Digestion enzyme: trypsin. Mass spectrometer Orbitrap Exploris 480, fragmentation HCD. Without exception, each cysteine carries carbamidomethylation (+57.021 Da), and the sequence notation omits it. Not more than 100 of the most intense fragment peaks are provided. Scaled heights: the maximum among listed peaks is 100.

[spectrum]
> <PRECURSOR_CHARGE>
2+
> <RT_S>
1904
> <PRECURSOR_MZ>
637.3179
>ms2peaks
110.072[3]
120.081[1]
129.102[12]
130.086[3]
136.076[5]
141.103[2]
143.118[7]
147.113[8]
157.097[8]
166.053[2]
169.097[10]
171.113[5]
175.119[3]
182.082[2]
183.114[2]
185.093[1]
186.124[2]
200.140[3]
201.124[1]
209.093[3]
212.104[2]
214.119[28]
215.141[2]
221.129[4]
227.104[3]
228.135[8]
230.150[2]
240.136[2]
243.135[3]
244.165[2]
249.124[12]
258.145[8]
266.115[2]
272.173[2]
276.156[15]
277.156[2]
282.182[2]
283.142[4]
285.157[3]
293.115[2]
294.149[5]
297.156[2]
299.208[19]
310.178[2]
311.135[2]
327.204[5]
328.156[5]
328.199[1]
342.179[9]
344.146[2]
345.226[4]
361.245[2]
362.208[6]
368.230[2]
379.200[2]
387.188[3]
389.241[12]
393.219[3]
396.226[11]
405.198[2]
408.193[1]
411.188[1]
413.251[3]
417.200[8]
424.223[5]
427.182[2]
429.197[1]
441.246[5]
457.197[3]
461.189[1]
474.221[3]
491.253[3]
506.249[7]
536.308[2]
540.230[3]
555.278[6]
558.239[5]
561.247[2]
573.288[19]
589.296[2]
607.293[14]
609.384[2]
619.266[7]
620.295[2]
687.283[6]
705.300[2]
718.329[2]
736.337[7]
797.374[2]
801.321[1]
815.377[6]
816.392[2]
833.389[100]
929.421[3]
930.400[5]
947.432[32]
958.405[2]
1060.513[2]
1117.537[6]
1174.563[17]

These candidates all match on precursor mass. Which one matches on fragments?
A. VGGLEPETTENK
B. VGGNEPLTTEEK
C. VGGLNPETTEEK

C
Count the b and y ions that match: 10 for A, 12 for B and 17 for C.

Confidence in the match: 99%
Fragment ions: a2 (129.102), y1-NH3 (130.086), int(GL-CO) (143.118), y1 (147.113), b2 (157.097), int(GL) (171.113), a3 (186.124), int(LN-CO) (200.140), int(PE-H2O) (209.093), int(NP) (212.104), b3 (214.119), int(PE) (227.104), int(LN) (228.135), y2-H2O (258.145), y2 (276.156), int(GLN) (285.157), a4 (299.208), b4 (327.204), int(GGLN) (342.179), y3-H2O (387.188), y3 (405.198), y7-H2O^2+ (408.193), a5 (413.251), y7^2+ (417.200), b5-NH3 (424.223), int(PETT) (429.197), b5 (441.246), int(ETTE) (461.189), y8^2+ (474.221), y4 (506.249), int(PETTE) (558.239), y5 (607.293), int(PETTEE) (687.283), y6-H2O (718.329), y6 (736.337), y7-H2O (815.377), y7 (833.389), y8-H2O (929.421), y8-NH3 (930.400), y8 (947.432), y9 (1060.513), y10 (1117.537), y11 (1174.563)